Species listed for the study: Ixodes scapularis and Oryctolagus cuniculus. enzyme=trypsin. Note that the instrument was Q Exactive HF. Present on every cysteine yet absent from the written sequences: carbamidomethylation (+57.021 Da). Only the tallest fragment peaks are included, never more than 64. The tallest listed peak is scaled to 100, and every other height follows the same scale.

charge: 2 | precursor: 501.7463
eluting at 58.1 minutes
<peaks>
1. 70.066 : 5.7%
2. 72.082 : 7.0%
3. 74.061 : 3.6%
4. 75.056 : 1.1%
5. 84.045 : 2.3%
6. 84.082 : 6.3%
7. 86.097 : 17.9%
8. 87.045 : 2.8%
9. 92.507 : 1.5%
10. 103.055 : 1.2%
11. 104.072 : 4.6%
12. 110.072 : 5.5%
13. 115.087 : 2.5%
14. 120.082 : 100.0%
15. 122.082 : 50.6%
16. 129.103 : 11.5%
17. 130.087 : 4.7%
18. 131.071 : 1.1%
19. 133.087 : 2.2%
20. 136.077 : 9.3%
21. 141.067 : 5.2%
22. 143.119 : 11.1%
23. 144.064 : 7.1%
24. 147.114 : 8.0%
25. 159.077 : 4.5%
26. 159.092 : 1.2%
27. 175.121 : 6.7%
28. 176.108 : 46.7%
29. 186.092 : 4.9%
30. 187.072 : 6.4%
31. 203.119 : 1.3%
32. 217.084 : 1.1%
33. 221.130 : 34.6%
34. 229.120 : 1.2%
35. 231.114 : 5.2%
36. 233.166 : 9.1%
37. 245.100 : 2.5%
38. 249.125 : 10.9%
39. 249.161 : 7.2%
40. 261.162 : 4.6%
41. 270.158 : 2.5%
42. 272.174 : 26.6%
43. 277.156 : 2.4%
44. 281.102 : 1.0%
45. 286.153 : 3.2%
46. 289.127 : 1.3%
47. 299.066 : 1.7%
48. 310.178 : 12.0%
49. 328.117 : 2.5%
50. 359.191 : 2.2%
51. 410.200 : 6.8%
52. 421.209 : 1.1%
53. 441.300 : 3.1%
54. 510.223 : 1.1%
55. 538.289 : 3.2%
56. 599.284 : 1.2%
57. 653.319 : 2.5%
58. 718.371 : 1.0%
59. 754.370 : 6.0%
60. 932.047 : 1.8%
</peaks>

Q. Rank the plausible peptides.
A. FTTDVEYK (prob. 99%)

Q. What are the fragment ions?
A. 72.082 imm V, 74.061 imm T, 84.045 imm E-H2O, 84.082 imm K-NH3, 120.082 imm F, 129.103 y(1)-H2O, 130.087 y(1)-NH3, 136.077 imm Y, 147.114 y(1), 217.084 TD internal, 221.130 a(2), 229.120 VE internal, 231.114 b(2)-H2O, 249.125 b(2), 310.178 y(2), 421.209 y(3)-H2O, 538.289 y(4), 653.319 y(5), 754.370 y(6)